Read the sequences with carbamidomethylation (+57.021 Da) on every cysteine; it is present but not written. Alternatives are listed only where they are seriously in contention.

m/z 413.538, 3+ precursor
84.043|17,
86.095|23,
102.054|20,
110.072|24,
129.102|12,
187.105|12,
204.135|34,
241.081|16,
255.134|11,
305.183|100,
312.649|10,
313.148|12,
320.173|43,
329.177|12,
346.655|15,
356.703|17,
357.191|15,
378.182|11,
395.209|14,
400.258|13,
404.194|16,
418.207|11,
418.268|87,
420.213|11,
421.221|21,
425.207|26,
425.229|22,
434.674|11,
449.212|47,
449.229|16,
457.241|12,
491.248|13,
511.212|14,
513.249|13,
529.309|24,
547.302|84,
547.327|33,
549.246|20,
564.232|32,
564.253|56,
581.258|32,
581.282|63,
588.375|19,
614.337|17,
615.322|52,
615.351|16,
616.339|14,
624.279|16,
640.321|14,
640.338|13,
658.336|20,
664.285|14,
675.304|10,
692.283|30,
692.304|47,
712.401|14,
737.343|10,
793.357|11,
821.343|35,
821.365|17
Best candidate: RYEDQELTGK
P(correct): 0.99
Formula: C52H83N15O20 | Bond coverage: 6 of 9 | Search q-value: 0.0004 | Precursor neutral mass: 1237.592 Da | Stretches of unproven order: R1-Y2, D4-Q5, G9-K10
Labelled peaks: 305.18 y3 | 418.27 y4 | 547.30 y5 | 449.21 b3 | 692.30 b5 | 320.17 b2 | 821.34 b6 | 204.14 y2 | 86.10 imm. L/I | 421.22 a3 | 658.34 y6-NH3 | 102.05 imm. E | 346.66 b5++ | 400.26 y4-H2O | 129.10 y1-H2O | 329.18 y6-H2O++ | 187.11 y2-NH3

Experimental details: The sample was taken from Homo sapiens. Shotgun proteome profiling of a human induced pluripotent stem cell line using a long monolithic silica C18 column without prefractionation. Replicate injections were measured to build a protein database; no experimental comparison is designed. Sample details: material: induced pluripotent stem cells; strain: 32R1-P32. Protease used: trypsin. Data acquired on TripleTOF 5600.